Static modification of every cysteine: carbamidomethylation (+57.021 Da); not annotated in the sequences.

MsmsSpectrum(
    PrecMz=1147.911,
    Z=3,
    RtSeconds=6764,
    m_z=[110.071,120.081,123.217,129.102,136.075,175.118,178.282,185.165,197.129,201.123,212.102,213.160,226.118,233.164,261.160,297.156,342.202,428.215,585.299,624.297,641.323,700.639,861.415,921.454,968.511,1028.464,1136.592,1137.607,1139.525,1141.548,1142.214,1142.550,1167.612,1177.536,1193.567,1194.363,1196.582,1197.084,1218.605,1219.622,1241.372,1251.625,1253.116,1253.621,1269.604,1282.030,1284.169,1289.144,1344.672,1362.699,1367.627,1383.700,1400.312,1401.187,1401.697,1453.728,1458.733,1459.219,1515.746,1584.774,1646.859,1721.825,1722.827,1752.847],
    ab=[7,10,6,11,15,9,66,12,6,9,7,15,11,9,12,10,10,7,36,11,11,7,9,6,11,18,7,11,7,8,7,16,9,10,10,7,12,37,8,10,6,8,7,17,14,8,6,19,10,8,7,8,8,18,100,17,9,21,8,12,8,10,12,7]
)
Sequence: LVEANNPQAISQQDLVHMAIQIACGMSYLAR
ID confidence: 0.90
Other candidates: none close
PTMs: only the fixed ones
Calculated monoisotopic mass: 3440.7003 Da
Share of listed intensity explained: 30%
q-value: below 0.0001
Protein: Tyrosine-protein kinase RYK (RYK, P34925)
Protein positions: 428-458
Taxon: Homo sapiens
Matched peaks: 110.071 immonium H; 136.075 immonium Y; 175.118 y1; 185.165 a2; 213.160 b2; 297.156 internal-PQA; 342.202 b3; 624.297 b6-NH3; 641.323 b6; 861.415 y15(2+); 1028.464 y9; 1141.548 y10; 1196.582 y21(2+); 1253.116 y22(2+); 1253.621 y22(2+) iso1; 1269.604 y11; 1401.187 y25(2+); 1453.728 y13; 1584.774 y14; 1721.825 y15; 1722.827 y15 iso1

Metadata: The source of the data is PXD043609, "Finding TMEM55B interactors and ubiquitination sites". The analysed material came from Homo sapiens. The study asks how the lysosomal protein TMEM55B coordinates cellular responses to oxidative stress. GFP-tagged TMEM55B (wild type or the PPXY-motif mutant P66A) was immunoprecipitated from U2OS cells treated with or without sodium arsenite, and the interactors and ubiquitination sites of TMEM55B were identified by mass spectrometry. Sample conditions: strain: U2OS; material: cells; genotype: overexpression of TMEM55B-GFP; extract: GFP immunoprecipitation, gel bands. Proteins were digested with trypsin. Spectra were acquired by HCD fragmentation; the instrument was Orbitrap Fusion Lumos.